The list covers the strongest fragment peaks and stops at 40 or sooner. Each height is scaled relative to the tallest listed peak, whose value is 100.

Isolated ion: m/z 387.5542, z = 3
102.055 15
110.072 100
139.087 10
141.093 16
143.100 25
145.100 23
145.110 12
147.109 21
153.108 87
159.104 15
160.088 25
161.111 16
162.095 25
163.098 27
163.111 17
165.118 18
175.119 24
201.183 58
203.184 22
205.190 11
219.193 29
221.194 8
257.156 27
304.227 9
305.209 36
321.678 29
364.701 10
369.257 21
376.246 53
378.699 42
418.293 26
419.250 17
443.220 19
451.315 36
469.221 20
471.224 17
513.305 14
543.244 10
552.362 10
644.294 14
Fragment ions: 175.119 y1 +R | 543.244 y4 +C(cam)AH | 644.294 y5 +T | 418.293 b1 +(itraq8)-I | 110.072 H immonium
Peptide: (itraq8)-IVTC(cam)AHR
Posterior probability: 0.95
Calculated monoisotopic mass: 1159.6439 Da
Explained intensity: 17%
Precursor neutral mass: 1159.641 Da

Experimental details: In terms of species, the sample is from Homo sapiens. Recorded for this sample: material: uterosacral ligament connective tissue. The peptides result from digestion with trypsin. The instrument used was Q Exactive.